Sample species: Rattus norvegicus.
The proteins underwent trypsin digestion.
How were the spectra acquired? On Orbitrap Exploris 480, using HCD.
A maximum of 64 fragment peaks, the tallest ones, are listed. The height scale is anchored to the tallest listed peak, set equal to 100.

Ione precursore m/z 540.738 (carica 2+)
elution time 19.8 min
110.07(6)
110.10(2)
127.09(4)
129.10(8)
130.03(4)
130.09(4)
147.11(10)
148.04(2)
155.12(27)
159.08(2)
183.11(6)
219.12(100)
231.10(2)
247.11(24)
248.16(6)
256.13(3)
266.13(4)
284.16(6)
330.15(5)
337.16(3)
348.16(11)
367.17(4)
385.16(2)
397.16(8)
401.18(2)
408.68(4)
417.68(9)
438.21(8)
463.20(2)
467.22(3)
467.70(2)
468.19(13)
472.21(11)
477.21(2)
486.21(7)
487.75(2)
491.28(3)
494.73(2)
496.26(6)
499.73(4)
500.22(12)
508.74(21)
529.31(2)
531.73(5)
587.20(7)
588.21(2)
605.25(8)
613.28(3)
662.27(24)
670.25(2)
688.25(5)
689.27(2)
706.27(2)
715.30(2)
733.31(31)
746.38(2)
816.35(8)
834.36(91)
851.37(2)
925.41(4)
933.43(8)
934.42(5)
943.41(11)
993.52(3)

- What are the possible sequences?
  1. M(ox)VTAGHAC(mmts)TK, 99%

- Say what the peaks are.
  y1 = 147.11, y2 = 248.16, y3 = 397.16, y4 = 468.19, y5 = 605.25, y6 = 662.27, y7 = 733.31, y8 = 834.36, y8++ = 417.68, y9 = 933.43, y9++ = 467.22, b2 = 247.11, b3 = 348.16, b6 = 613.28, y1-H2O = 129.10, y1-NH3 = 130.09, y7-H2O = 715.30, y8-H2O = 816.35, y8-H2O++ = 408.68, b2-CH4SO = 183.11, b3-CH4SO = 284.16, b3-H2O = 330.15, b4-H2O = 401.18, a2 = 219.12, precursor-CH4SO++ = 508.74, precursor-H2O++ = 531.73, internal AGH = 266.13, internal AGHA = 337.16, imm(H) = 110.07